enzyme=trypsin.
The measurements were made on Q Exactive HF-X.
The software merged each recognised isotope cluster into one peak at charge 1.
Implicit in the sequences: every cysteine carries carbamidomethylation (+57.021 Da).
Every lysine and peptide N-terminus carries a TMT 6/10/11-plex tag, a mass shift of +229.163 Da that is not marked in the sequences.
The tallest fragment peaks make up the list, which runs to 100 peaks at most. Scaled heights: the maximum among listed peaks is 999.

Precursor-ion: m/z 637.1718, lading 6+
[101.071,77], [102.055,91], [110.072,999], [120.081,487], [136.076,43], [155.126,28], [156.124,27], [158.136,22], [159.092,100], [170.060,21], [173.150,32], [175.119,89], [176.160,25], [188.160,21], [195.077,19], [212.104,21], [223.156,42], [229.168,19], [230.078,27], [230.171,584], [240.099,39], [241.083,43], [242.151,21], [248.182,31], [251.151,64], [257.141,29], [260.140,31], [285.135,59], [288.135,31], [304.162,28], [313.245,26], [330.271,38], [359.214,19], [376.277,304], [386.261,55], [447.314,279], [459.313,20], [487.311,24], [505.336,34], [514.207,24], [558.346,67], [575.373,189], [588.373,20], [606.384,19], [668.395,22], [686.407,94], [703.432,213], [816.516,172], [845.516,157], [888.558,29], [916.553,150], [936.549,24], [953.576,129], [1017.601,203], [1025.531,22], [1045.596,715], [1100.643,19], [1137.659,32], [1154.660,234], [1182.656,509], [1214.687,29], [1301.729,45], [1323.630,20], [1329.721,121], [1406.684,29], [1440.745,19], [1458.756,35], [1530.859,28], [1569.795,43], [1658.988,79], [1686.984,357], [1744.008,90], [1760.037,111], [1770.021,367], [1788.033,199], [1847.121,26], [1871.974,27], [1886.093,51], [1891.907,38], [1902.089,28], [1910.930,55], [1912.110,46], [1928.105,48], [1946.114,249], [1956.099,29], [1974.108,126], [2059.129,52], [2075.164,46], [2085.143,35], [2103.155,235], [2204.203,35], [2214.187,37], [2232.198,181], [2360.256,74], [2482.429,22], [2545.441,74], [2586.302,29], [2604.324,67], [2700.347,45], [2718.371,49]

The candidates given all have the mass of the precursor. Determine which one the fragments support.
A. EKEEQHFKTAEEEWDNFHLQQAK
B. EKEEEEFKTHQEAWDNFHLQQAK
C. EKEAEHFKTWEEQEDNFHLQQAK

The peptide is EKEAEHFKTWEEQEDNFHLQQAK (C). b and y ions matched to peaks: 14 for A, 15 for B and 23 for C.

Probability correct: 0.99
Peak identities:
* 101.071 = imm. Q
* 102.055 = imm. E
* 110.072 = imm. H
* 120.081 = imm. F
* 159.092 = imm. W
* 223.156 = HL-CO internal
* 230.078 = DN internal
* 230.171 = intact tag
* 242.151 = LQ internal
* 251.151 = HL internal
* 257.141 = HF-CO internal
* 260.140 = TW-CO internal
* 285.135 = HF internal
* 288.135 = TW internal
* 359.214 = b1
* 376.277 = y1
* 447.314 = y2
* 459.313 = KT internal
* 487.311 = KE internal
* 505.336 = FK internal
* 514.207 = DNFH internal
* 558.346 = y3-NH3
* 575.373 = y3
* 588.373 = FKT-H2O internal
* 606.384 = FKT internal
* 686.407 = y4-NH3
* 703.432 = y4
* 816.516 = y5
* 845.516 = b3
* 888.558 = a4
* 916.553 = b4
* 936.549 = y6-NH3
* 953.576 = y6
* 1017.601 = a5
* 1045.596 = b5
* 1100.643 = y7
* 1154.660 = a6
* 1182.656 = b6
* 1214.687 = y8
* 1301.729 = a7
* 1329.721 = b7
* 1440.745 = y10-H2O
* 1458.756 = y10
* 1569.795 = y11-NH3
* 1658.988 = a8
* 1686.984 = b8
* 1760.037 = a9
* 1770.021 = b9-H2O
* 1788.033 = b9
* 1946.114 = a10
* 1956.099 = b10-H2O
* 1974.108 = b10
* 2075.164 = a11
* 2085.143 = b11-H2O
* 2103.155 = b11
* 2204.203 = a12
* 2214.187 = b12-H2O
* 2232.198 = b12
* 2360.256 = b13
* 2586.302 = b15-H2O
* 2604.324 = b15
* 2700.347 = b16-H2O
* 2718.371 = b16